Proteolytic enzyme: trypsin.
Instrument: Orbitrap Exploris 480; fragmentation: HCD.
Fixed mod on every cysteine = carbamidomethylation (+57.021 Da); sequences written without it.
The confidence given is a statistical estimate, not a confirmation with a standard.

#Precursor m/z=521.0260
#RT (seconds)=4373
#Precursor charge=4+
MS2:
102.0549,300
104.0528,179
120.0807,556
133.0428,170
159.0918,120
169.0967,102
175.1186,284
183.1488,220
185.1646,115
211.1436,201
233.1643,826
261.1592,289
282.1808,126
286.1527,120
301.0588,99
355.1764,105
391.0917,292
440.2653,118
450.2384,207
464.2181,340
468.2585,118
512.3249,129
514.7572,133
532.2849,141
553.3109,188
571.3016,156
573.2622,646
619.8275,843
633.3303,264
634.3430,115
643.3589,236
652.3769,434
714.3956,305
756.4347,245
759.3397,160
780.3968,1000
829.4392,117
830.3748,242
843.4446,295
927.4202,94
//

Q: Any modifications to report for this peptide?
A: No modification to report.

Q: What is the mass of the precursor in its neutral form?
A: Subtract 1.00728 from the m/z and multiply the result by 4: 2080.075 Da.

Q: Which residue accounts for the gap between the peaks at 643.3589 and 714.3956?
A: The observed gap, 71.0367, agrees with the residue mass of alanine (A), 71.0371.

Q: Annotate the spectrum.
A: imm. E 102.0549, imm. M 104.0528, y1+ 175.1186, y7++ 450.2384, y8++ 514.7572, y9++ 571.3016, y10++ 619.8275, b5+ 643.3589, b6+ 714.3956, b7+ 843.4446

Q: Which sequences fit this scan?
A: LRELMAEPLEPQDRLDR
Confidence: firm, 99%
Further peaks fit a co-eluting peptide: LPAWPGEDR (2+), giving b2+ 211.1436, b3+ 282.1808, b4+ 468.2585, y5+ 573.2622, y6+ 759.3397, y7+ 830.3748